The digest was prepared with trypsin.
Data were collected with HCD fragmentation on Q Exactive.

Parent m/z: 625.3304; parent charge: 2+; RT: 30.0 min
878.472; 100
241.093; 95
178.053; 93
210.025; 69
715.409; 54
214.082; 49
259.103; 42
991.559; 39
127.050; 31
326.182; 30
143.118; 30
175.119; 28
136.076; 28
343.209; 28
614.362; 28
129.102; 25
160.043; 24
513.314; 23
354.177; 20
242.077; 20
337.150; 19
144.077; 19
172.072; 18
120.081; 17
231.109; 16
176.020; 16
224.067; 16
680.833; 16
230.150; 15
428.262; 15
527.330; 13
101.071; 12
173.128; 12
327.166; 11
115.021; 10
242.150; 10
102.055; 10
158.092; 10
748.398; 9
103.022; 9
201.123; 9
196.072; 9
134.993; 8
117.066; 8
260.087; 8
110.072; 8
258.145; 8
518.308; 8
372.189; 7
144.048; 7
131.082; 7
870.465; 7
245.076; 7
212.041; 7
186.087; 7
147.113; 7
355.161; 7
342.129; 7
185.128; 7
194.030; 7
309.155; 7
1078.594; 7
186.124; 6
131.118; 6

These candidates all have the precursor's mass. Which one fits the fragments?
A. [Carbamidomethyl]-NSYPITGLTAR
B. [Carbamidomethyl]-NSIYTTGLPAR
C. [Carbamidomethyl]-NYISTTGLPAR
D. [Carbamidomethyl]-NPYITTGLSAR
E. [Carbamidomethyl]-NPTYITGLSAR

Option B: [Carbamidomethyl]-NSIYTTGLPAR. Match counts for b and y ions: 5 for A, 11 for B, 7 for C, 3 for D and 3 for E.

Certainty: 85%
Peak annotations: 878.47 [y8]; 241.09 [b2-H2O]; 715.41 [y7]; 259.10 [b2]; 991.56 [y9]; 326.18 [y3-NH3]; 175.12 [y1]; 136.08 [imm Y]; 343.21 [y3]; 614.36 [y6]; 513.31 [y5]; 354.18 [b3-H2O]; 242.08 [b2-NH3]; 144.08 [a1]; 172.07 [b1]; 231.11 [a2]; 173.13 [int(SI-CO)]; 158.09 [y1-NH3]; 201.12 [int(SI)]; 372.19 [b3]; 355.16 [b3-NH3]; 1078.59 [y10]